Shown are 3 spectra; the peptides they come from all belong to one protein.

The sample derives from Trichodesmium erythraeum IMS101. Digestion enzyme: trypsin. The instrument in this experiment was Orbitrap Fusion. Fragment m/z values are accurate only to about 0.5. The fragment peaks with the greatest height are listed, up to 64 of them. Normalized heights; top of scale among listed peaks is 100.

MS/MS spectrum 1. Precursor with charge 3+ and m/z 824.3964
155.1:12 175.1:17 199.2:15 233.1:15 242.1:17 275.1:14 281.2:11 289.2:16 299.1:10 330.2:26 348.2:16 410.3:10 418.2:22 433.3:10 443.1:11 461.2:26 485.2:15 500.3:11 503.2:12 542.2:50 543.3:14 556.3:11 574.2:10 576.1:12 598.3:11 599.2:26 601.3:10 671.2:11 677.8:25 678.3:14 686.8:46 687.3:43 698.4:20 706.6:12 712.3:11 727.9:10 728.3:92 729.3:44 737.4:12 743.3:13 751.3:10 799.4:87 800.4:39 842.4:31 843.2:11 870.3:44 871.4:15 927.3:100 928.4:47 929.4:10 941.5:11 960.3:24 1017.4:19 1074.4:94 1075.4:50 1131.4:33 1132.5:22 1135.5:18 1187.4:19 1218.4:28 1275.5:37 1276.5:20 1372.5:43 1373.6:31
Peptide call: LLQNC(cam)NVVGTPGSGFGAAGEGYFR [very high, 99%]
Fragment ions: [(175.1, "y1"), (199.2, "a2"), (485.2, "y3"), (542.2, "y4"), (543.3, "y4 iso1"), (671.2, "y5"), (677.8, "y14-H2O++"), (686.8, "y14++"), (728.3, "y6"), (729.3, "y6 iso1"), (737.4, "y15++"), (743.3, "b6"), (799.4, "y7"), (800.4, "y7 iso1"), (842.4, "b7"), (843.2, "b7 iso1"), (870.3, "y8"), (871.4, "y8 iso1"), (927.3, "y9"), (928.4, "y9 iso1"), (941.5, "b8"), (1074.4, "y10"), (1131.4, "y11"), (1132.5, "y11 iso1"), (1218.4, "y12"), (1275.5, "y13"), (1276.5, "y13 iso1"), (1372.5, "y14"), (1373.6, "y14 iso1")]

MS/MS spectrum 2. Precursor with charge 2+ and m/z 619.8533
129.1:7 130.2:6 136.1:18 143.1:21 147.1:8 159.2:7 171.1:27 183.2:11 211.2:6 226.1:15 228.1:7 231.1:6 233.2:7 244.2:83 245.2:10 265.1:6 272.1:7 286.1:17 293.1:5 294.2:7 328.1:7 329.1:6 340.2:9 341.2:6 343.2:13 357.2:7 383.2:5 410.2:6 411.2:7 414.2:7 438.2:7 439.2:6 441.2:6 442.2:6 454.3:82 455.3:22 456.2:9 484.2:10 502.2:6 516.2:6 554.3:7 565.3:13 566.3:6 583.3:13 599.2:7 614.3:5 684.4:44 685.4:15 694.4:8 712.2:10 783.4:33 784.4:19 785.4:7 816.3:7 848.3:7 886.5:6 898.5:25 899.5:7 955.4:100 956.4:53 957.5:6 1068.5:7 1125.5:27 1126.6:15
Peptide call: LGIGDVTEPLPK [very high, 99%]
Fragment ions: [(129.1, "y1-H2O"), (143.1, "a2"), (147.1, "y1"), (171.1, "b2"), (226.1, "y2-H2O"), (244.2, "y2"), (340.2, "y3-NH3"), (341.2, "b4"), (343.2, "y6++"), (357.2, "y3"), (438.2, "b5-H2O"), (454.3, "y4"), (455.3, "y4 iso1"), (456.2, "b5"), (565.3, "y5-H2O"), (583.3, "y5"), (684.4, "y6"), (685.4, "y6 iso1"), (783.4, "y7"), (784.4, "y7 iso1"), (785.4, "b8"), (898.5, "y8"), (899.5, "y8 iso1"), (955.4, "y9"), (956.4, "y9 iso1"), (1068.5, "y10"), (1125.5, "y11"), (1126.6, "y11 iso1")]

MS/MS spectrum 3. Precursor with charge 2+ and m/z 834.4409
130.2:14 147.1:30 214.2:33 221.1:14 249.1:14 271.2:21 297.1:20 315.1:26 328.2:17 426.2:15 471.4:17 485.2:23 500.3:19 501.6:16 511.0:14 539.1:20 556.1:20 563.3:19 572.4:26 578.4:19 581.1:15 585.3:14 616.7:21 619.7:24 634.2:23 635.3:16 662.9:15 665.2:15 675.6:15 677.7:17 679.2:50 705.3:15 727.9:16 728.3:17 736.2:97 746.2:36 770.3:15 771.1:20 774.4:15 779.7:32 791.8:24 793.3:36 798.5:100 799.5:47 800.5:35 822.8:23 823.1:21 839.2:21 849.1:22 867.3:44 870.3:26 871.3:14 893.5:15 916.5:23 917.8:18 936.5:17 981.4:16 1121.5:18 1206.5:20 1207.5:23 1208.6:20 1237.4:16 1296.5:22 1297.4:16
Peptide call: VNTFAEAHPEAQIIK [very high, 99%]
Fragment ions: [(147.1, "y1"), (214.2, "b2"), (297.1, "b3-H2O"), (315.1, "b3"), (572.4, "y5"), (705.3, "a7 or b13++"), (727.9, "y13++"), (798.5, "y7"), (799.5, "y7 iso1"), (870.3, "b8"), (871.3, "b8 iso1"), (1206.5, "y11")]

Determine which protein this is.
LL-diaminopimelate aminotransferase (dapL, Q10ZC3).

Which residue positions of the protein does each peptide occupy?
VNTFAEAHPEAQIIK (24-38), LGIGDVTEPLPK (39-50), LLQNCNVVGTPGSGFGAAGEGYFR (365-388).

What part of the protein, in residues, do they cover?
Together they cover 51 out of 411 residues (12%).